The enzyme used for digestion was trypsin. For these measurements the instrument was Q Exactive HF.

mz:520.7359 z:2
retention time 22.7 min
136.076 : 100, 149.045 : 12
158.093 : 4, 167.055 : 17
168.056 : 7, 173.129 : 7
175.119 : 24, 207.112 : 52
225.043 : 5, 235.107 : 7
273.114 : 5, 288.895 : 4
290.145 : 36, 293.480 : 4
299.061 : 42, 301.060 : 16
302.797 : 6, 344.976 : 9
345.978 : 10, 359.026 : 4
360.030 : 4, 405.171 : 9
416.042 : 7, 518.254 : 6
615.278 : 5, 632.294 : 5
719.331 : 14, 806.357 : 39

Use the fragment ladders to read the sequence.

The precursor ion at m/z 520.7359 carries charge 2+, so its neutral mass is 1039.457 Da.

Beginning at water plus a proton (19.018), read the y ions from the C-terminus:
y1 175.119: +156.101 = R
y2 290.145: +115.026 = D
y3 405.171: +115.026 = D
y4 518.254: +113.083 = L/I
y5 632.294: +114.040 = N
y6 719.331: +87.037 = S
y7 806.357: +87.026 = S
Delta mass, final y ion to intact peptide (MH+): 234.11 = possibly A + Y, or F + S, or H + P (order not shown)

Sequence with mass gaps: (234.11 Da)SSNLDDR. L stands for leucine or isoleucine, which have the same mass.

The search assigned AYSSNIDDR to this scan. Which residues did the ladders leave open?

234.11 = AY (calculated 234.100)
Whole peptide: calculated 1039.457 Da, measured 1039.457.

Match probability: 0.99
Assignments: 175.119: y1, 290.145: y2, 405.171: y3, 518.254: y4, 632.294: y5, 719.331: y6, 806.357: y7, 235.107: b2, 158.093: y1-NH3, 615.278: y5-NH3, 207.112: a2, 136.076: imm Y